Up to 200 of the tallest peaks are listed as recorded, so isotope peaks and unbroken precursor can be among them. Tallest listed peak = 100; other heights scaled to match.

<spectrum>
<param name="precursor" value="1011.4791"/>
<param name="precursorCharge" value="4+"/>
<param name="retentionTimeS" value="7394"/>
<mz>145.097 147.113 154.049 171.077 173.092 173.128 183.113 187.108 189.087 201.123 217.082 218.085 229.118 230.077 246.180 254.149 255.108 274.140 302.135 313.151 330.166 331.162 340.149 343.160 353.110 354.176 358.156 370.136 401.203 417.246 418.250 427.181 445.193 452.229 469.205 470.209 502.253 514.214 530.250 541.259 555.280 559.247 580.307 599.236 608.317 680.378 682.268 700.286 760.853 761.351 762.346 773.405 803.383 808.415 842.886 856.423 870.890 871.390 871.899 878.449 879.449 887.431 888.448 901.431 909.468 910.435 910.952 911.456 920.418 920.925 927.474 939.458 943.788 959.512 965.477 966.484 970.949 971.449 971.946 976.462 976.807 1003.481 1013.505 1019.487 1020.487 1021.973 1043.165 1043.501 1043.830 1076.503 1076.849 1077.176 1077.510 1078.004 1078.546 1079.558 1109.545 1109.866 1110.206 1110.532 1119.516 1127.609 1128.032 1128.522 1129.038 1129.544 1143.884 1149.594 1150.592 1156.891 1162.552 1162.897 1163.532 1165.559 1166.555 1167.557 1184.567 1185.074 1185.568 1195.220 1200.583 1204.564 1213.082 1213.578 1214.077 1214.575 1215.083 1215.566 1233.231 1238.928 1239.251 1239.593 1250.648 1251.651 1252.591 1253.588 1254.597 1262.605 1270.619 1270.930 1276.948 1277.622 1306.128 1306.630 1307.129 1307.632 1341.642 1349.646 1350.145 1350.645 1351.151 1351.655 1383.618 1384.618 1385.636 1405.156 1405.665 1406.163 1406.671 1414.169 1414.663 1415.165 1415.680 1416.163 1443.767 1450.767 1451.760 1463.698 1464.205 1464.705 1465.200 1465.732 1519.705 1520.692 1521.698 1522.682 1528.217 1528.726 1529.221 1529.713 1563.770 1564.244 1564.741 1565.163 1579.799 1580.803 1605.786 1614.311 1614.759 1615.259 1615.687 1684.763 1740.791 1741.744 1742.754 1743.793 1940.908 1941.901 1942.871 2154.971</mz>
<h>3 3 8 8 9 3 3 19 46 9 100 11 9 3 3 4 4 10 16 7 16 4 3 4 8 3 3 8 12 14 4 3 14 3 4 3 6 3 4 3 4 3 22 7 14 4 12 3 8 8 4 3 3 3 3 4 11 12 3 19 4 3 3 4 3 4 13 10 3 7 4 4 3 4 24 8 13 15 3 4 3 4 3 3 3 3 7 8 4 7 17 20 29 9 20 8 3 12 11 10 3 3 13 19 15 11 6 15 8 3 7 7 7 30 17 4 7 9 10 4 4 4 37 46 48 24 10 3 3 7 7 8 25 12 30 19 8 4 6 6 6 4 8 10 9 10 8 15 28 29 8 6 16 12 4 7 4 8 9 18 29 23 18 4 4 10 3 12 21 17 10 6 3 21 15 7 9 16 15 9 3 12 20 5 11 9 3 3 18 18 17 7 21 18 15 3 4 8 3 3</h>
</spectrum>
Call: SELDNGTVTAEVESK[Carboxymethyl]GLTNVTVGYHMSPEMEVYGNVK
Estimated confidence: 0.75
Also possible: -
Precursor neutral mass: 4041.887 Da
Peak assignments:
145.097	TA-CO internal
147.113	y1
173.092	TA internal
173.128	TV-CO internal
183.113	TV-H2O internal
189.087	a2
201.123	TV internal
217.082	b2
218.085	b2 iso1
229.118	LD internal
230.077	DN internal
246.180	y2
274.140	SK[Carboxymethyl] internal
302.135	TAE internal
313.151	SK[Carboxymethyl]G-H2O internal
330.166	b3
331.162	SK[Carboxymethyl]G internal
343.160	LDN internal
401.203	VTAE internal
417.246	y4
418.250	y4 iso1
427.181	b4-H2O
445.193	b4
502.253	VESK[Carboxymethyl] internal
580.307	y5
599.236	b6-NH3
700.286	b7-NH3
760.853	y13(2+)
761.351	y13(2+) iso1
808.415	y7
870.890	y15(2+)
871.390	y15(2+) iso1
871.899	y15(2+) iso2
887.431	b25(3+)
920.418	y16(2+)
920.925	y16(2+) iso1
939.458	y8
970.949	y17(2+)
971.449	y17(2+) iso1
971.946	y17(2+) iso2
1020.487	y18(2+)
1076.503	y29(3+)
1109.545	y30(3+)
1119.516	y20-NH3(2+)
1128.032	y20(2+)
1165.559	y10
1166.555	y10 iso1
1167.557	y10 iso2
1184.567	y21(2+)
1185.074	y21(2+) iso1
1185.568	y21(2+) iso2
1204.564	y22-NH3(2+)
1213.082	y22(2+)
1213.578	y22(2+) iso1
1214.077	y22(2+) iso2
1214.575	y22(2+) iso3
1252.591	y11
1253.588	y11 iso1
1254.597	y11 iso2
1306.128	y23(2+)
1306.630	y23(2+) iso1
1307.129	y23(2+) iso2
1307.632	y23(2+) iso3
1349.646	y24(2+)
1350.145	y24(2+) iso1
1350.645	y24(2+) iso2
1351.151	y24(2+) iso3
1383.618	y12
1384.618	y12 iso1
1405.156	y25-H2O(2+)
1405.665	y25-H2O(2+) iso1
1406.163	y25-H2O(2+) iso2
1406.671	y25-H2O(2+) iso3
1414.169	y25(2+)
1414.663	y25(2+) iso1
1415.165	y25(2+) iso2
1463.698	y26(2+)
1464.205	y26(2+) iso1
1464.705	y26(2+) iso2
1465.200	y26(2+) iso3
1519.705	y27-NH3(2+)
1520.692	y13
1521.698	y13 iso1
1528.217	y27(2+)
1528.726	y27(2+) iso1
1529.221	y27(2+) iso2
1529.713	y27(2+) iso3
1740.791	y15
1940.908	y17
1941.901	y17 iso1

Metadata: The sample: organism: Bdellovibrio bacteriovorus; material: cells; extract: whole cell extract; method: Q Exactive, HCD, 120 min gradient. The sample was digested using trypsin. Method used for fragmentation: HCD.